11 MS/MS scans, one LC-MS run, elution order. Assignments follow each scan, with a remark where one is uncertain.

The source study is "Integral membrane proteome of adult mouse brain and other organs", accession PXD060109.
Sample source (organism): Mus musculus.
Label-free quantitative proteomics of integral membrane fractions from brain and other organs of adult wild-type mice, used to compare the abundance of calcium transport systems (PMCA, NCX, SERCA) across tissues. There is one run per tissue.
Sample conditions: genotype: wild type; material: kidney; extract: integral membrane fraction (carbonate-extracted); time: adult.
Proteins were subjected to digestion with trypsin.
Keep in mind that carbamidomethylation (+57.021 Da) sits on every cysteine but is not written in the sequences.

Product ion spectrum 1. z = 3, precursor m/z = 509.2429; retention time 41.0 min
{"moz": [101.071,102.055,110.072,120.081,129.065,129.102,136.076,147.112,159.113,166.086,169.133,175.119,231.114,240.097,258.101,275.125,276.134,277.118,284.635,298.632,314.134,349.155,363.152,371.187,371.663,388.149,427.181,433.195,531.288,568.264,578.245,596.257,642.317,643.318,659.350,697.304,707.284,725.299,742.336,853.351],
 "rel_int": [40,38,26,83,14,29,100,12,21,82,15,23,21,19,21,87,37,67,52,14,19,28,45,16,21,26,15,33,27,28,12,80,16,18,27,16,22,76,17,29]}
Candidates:
1. EKEESTYQNEIR (medium, 75%)
Interpreted peaks:
ion	m/z
Imm-Y	136.076
Imm-Q	101.071
a1	102.055
y5	659.350
y4	531.288
y1	175.119
y5-NH3	642.317

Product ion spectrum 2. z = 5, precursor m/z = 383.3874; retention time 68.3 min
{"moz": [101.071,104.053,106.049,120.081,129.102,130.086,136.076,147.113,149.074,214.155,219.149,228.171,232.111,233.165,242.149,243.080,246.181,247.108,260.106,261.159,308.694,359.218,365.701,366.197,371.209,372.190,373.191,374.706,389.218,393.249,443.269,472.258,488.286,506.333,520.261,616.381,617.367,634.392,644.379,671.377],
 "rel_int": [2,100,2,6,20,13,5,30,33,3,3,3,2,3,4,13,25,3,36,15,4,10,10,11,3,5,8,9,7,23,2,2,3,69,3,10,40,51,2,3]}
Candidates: no reliable match

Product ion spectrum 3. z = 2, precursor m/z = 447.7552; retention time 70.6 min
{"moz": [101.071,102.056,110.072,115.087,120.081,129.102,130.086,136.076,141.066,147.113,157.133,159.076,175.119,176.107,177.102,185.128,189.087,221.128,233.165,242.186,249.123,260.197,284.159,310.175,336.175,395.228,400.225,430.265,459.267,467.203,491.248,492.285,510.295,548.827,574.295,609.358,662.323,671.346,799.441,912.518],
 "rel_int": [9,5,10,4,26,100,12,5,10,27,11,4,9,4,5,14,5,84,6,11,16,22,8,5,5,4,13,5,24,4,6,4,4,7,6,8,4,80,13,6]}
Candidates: no peptide assigned

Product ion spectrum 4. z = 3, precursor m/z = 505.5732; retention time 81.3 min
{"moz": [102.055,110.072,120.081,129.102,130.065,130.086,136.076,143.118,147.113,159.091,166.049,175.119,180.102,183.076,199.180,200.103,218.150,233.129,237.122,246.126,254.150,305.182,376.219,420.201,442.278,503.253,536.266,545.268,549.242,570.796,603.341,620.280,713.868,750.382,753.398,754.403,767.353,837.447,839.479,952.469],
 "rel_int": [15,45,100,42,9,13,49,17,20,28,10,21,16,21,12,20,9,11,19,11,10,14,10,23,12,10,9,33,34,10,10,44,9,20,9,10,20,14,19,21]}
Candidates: no peptide assigned

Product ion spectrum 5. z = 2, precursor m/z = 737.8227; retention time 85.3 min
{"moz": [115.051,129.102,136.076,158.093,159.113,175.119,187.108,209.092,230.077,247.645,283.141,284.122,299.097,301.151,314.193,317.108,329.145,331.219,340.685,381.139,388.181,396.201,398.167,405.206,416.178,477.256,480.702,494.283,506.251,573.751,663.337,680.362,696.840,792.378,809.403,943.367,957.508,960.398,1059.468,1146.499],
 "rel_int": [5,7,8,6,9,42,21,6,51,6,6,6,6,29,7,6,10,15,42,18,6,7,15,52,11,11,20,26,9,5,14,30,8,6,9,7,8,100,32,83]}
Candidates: no reliable match

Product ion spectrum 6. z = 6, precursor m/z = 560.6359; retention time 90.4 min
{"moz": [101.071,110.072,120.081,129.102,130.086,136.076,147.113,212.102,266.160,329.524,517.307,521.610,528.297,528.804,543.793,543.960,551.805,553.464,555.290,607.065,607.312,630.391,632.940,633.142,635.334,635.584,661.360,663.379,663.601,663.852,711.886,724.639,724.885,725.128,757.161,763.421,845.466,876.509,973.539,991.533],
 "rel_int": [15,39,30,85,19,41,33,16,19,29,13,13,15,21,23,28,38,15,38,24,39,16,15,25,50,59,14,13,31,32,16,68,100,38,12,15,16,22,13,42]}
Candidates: no reliable match

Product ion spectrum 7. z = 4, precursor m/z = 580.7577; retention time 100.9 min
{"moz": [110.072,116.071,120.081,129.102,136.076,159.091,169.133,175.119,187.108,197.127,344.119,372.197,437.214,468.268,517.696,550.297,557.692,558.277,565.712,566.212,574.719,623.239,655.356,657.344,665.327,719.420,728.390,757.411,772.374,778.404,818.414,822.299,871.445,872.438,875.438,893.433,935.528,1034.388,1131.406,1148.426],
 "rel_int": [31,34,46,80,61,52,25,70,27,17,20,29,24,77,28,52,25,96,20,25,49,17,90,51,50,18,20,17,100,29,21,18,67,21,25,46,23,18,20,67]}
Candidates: unknown

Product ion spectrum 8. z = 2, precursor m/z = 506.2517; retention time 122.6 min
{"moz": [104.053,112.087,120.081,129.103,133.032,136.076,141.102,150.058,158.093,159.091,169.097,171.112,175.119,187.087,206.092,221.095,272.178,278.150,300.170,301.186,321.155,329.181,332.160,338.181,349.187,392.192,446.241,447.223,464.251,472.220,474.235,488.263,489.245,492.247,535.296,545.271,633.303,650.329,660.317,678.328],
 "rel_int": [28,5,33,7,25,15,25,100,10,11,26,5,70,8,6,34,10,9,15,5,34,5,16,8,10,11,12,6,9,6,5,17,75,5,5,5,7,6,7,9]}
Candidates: no reliable match

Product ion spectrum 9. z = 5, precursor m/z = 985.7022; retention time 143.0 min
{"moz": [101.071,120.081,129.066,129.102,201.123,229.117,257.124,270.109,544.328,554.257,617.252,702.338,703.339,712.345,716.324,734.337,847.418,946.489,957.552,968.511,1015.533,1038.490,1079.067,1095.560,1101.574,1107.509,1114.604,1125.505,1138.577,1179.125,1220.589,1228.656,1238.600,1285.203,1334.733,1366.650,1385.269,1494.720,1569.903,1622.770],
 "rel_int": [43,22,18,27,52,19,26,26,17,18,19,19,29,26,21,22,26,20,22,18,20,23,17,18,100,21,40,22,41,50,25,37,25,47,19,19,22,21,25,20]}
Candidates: unassigned

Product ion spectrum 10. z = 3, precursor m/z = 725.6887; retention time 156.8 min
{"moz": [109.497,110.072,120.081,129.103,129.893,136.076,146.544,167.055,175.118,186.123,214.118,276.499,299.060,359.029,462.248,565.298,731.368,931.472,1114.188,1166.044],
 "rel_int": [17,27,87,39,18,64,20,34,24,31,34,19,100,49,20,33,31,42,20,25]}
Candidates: no peptide assigned

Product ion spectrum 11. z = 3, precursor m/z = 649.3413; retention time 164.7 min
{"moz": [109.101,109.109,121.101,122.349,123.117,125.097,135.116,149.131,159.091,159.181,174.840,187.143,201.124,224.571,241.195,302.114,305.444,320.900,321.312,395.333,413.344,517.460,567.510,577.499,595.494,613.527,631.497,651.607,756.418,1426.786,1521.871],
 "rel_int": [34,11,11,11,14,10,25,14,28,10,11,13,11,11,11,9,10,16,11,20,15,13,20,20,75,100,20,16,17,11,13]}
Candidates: no reliable match